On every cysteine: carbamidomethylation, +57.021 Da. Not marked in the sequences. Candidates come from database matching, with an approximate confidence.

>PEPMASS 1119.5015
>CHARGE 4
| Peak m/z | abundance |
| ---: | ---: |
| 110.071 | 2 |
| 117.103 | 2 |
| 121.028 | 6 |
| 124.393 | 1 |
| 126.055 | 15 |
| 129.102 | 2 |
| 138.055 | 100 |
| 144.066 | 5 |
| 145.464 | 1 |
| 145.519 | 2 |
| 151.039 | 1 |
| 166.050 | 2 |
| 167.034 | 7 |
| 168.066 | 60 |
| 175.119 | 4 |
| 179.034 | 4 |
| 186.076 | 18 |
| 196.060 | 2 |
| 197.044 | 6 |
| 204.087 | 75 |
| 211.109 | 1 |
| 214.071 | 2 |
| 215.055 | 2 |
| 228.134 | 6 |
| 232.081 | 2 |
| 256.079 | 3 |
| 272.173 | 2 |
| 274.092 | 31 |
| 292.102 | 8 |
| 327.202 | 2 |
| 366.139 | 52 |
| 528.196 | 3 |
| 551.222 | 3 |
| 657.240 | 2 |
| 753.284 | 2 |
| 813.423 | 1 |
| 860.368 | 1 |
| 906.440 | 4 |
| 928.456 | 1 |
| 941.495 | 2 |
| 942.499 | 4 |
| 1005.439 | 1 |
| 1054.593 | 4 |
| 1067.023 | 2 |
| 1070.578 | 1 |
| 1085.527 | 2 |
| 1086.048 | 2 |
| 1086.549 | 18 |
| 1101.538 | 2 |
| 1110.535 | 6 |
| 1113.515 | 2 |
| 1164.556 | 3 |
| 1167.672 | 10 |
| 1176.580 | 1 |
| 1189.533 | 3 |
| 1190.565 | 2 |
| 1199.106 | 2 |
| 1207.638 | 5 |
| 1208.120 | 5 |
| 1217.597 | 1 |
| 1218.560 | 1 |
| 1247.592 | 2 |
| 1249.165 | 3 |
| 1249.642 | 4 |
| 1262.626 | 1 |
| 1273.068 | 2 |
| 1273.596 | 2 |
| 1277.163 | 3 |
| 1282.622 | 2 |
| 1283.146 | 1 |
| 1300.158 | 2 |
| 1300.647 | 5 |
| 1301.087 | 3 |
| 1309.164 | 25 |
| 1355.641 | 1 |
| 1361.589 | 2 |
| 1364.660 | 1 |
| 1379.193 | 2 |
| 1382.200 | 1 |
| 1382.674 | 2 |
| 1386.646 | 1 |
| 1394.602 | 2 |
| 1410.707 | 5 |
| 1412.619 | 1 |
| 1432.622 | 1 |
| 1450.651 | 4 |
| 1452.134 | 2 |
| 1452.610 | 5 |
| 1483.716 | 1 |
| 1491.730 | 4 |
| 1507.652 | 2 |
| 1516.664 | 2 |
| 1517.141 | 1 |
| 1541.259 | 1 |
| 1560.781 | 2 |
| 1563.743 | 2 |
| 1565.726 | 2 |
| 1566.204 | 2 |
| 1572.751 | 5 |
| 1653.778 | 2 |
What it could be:
* KIESINQQLLPLGN[Glycan:HexNAc4Hex5Fuc1NeuAc1]ISDNM[Oxidation]DR at M+1 (90%)
Matched intensity: 69%; Organism: Homo sapiens; Observed mass: 4473.977 Da (M+1 peak)
Fragment assignments: y1 +R (175.119); y4 +NM[Oxidation]D (551.222); y6 +SD (753.284); b8 (941.495); b9 +L (1054.593); b10 +L (1167.672); HexNAc fragment oxonium (138.055); HexNAc fragment oxonium (144.066); HexNAc-2H2O oxonium (168.066); HexNAc-H2O oxonium (186.076); HexNAc oxonium (204.087); NeuAc-H2O oxonium (274.092); NeuAc oxonium (292.102); HexHexNAc oxonium (366.139); Hex2HexNAc oxonium (528.196); HexHexNAcNeuAc oxonium (657.240); Y0 2+ (1207.638); Y1 2+ (1309.164); Y1+Fuc 2+ (1382.200); Y2 2+ (1410.707); Y2+Fuc 2+ (1483.716); Y3 2+ (1491.730); Y4 2+ (1572.751); Y5 2+ (1653.778); internal IN (228.134); b8 isotope (942.499)

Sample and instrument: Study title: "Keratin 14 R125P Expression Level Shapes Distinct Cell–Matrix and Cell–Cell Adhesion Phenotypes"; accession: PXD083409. Sample origin: Homo sapiens. The sample: material: integrin adhesion complexes from keratinocytes; time: 72 h culture; extract: DTBP-crosslinked integrin adhesion complex isolation, in-gel trypsin digestion. The proteins were cleaved with trypsin. The peptides were measured on Q Exactive HF.